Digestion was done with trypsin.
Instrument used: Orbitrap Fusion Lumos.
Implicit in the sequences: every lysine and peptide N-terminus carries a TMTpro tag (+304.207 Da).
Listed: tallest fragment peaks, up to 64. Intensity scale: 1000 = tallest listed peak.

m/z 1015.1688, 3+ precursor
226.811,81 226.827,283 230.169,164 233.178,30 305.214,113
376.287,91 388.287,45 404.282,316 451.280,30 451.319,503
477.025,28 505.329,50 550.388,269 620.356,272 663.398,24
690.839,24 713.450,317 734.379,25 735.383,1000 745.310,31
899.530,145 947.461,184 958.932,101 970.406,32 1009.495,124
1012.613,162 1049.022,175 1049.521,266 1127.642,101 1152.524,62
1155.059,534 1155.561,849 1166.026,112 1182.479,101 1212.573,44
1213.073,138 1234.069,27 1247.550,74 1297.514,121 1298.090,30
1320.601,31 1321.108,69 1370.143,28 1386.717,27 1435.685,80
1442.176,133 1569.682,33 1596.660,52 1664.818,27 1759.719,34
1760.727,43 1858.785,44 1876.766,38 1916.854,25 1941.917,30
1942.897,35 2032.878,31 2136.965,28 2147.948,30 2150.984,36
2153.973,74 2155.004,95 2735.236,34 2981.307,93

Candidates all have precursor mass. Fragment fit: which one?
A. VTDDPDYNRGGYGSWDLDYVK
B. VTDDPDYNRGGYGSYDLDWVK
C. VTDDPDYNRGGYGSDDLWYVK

The peptide is VTDDPDYNRGGYGSDDLWYVK (C).

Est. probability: 99%
Annotated peaks:
451.32,y1
550.39,y2
713.45,y3
899.53,y4
1012.61,y5
1127.64,y6
1386.72,y9
1049.02,y15++
1155.06,y17++
1212.57,y18++
1320.60,y20++
404.28,b1
505.33,b2
620.36,b3
735.38,b4
947.46,b6
690.84,b9++
1916.85,b15
958.93,b15++
1166.03,b18++
1247.55,b19++
376.29,a1
1009.50,precursor-NH3+++
305.21,cleaved tag
1049.52,y15++ isotope
1155.56,y17++ isotope
1321.11,y20++ isotope